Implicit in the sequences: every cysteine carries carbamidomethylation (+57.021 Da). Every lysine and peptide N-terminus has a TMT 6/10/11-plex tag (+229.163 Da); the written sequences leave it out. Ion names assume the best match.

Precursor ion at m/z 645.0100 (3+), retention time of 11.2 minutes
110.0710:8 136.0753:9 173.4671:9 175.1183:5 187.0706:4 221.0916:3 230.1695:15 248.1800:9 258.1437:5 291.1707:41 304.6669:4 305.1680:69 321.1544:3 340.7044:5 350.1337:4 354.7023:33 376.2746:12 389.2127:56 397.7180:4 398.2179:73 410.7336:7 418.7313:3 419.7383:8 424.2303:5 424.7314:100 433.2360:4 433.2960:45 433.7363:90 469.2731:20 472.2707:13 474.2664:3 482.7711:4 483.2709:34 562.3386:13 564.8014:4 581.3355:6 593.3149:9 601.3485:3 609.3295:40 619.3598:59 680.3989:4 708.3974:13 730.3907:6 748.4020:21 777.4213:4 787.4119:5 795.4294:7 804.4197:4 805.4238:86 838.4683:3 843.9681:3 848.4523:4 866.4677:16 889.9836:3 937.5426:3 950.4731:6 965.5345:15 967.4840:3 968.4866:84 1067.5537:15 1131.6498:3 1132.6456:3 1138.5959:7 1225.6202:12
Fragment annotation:
376.2746  y1
433.2960  y2
562.3386  y3
619.3598  y4
748.4020  y5
805.4238  y6
968.4866  y7
1067.5537  y8
1138.5959  y9
1225.6202  y10
472.2707  b3
609.3295  b4
305.1680  b4^2
708.3974  b5
354.7023  b5^2
795.4294  b6
398.2179  b6^2
866.4677  b7
433.7363  b7^2
965.5345  b8
483.2709  b8^2
564.8014  b9^2
593.3149  b10^2
601.3485  y4-H2O
730.3907  y5-H2O
787.4119  y6-H2O
950.4731  y7-H2O
777.4213  b6-H2O
389.2127  b6-H2O^2
848.4523  b7-H2O
424.7314  b7-H2O^2
474.2664  b8-H2O^2
581.3355  a4
680.3989  a5
838.4683  a7
937.5426  a8
187.0706  internal GE
221.0916  internal YG
258.1437  internal VSA
350.1337  internal YGE
110.0710  H immonium
136.0753  Y immonium
230.1695  intact tag
Leading candidate: GQGHVSAVYGEGEGK, 99%
Mods: only the fixed ones
Formula: C78[13C]8H135N21[15N]2O27
Monoisotopic mass: 1932.0107 Da
Mass error: -1.3 ppm
Matched intensity: 87%
Bond coverage: 12 of 14
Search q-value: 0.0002
Protein: glutamate-5-semialdehyde dehydrogenase (CTHT_0051500, G0SDE5)
Residues: 422-436
Species: Chaetomium thermophilum

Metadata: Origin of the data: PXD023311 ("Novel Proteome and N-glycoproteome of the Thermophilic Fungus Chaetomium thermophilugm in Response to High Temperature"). Source organism: Thermochaetoides thermophila. Recorded for this sample: strain: CGMCC 3.17990; material: mycelium; medium: CCM medium; time: 3 days growth; temperature: 30, 50 and 55 °C mixed in one TMT set; fraction: 3. The digesting enzyme was trypsin. Data were collected with HCD fragmentation on Q Exactive Plus.